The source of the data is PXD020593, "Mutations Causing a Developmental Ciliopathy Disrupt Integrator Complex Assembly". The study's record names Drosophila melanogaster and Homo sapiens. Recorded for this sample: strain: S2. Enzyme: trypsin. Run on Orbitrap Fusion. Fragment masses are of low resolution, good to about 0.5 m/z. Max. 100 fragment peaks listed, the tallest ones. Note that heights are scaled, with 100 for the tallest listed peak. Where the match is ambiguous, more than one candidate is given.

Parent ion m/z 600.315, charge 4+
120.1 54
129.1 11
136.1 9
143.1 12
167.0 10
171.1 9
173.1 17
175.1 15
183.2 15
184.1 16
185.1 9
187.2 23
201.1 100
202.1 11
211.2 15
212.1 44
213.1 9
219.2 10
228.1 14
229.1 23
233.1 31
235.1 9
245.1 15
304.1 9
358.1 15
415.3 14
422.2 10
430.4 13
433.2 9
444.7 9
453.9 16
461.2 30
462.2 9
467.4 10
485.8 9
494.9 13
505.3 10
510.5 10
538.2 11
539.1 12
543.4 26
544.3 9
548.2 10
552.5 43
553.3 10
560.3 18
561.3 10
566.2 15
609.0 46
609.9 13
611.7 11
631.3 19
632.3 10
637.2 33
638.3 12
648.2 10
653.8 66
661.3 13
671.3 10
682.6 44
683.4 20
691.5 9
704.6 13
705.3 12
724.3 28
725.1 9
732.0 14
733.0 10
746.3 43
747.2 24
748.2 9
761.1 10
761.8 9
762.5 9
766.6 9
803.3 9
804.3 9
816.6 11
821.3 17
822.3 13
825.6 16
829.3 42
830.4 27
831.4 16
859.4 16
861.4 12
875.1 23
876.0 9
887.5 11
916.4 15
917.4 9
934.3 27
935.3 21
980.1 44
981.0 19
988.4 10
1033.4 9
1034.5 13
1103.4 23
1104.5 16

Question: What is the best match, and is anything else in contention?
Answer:
1) DLPNPLVQLADKHQPALDEER	0.99

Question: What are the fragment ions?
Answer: 175.1 (y1), 201.1 (a2), 229.1 (b2), 304.1 (y2), 422.2 (b4-H2O), 433.2 (y3), 548.2 (y4), 653.8 (y17 3+), 661.3 (y5), 829.3 (y7), 830.4 (y7 isotope), 875.1 (y15 2+), 980.1 (y17 2+)